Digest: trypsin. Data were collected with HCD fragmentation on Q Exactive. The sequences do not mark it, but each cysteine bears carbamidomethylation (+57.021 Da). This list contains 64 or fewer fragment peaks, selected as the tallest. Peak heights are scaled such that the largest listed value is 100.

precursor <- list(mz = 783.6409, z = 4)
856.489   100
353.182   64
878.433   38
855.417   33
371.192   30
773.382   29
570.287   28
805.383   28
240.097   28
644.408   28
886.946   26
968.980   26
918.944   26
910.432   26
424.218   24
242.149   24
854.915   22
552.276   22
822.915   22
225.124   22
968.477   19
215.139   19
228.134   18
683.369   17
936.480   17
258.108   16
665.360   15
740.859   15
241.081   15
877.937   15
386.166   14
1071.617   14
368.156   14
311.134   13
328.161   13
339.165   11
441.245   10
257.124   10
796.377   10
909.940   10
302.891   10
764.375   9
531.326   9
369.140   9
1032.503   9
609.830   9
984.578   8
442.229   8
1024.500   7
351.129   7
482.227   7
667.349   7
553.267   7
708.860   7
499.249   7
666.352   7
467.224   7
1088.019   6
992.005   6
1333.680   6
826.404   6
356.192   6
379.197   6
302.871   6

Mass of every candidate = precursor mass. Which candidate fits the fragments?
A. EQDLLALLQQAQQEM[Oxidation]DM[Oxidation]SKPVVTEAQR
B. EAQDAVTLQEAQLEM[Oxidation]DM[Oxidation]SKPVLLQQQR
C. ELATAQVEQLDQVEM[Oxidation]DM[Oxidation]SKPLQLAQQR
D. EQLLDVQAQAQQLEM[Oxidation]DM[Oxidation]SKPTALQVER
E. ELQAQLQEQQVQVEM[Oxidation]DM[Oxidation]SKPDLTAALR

Option E. Matched b and y ions by option: 1 for A, 0 for B, 1 for C, 2 for D and 18 for E.

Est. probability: 98%
Assignments: 215.139 a2, 225.124 b2-H2O, 228.134 QV internal, 240.097 QE-H2O internal, 242.149 LQ internal, 257.124 QQ internal, 258.108 QE internal, 328.161 QAQ internal, 353.182 b3-H2O, 356.192 QQV internal, 368.156 QEQ-H2O internal, 371.192 b3, 386.166 QEQ internal, 424.218 b4-H2O, 441.245 LQAQ internal, 442.229 b4, 499.249 QLQE internal, 531.326 y5, 552.276 b5-H2O, 553.267 b5-NH3, 570.287 b5, 609.830 y11++, 644.408 y6, 665.360 b6-H2O, 666.352 b6-NH3, 667.349 y12++, 683.369 b6, 708.860 y13-CH4SO++, 740.859 y13++, 773.382 y14-CH4SO++, 796.377 y14-H2O++, 805.383 y14++, 822.915 y15-CH4SO++, 854.915 y15++, 855.417 y15++ iso1, 856.489 y8, 886.946 y16-CH4SO++, 909.940 y16-H2O++, 910.432 y16-NH3++, 918.944 y16++, 936.480 y17-CH4SO++, 968.477 y17++, 968.980 y17++ iso1, 984.578 y9, 1032.503 y18++, 1071.617 y10, 1088.019 y19-NH3++, 1333.680 y12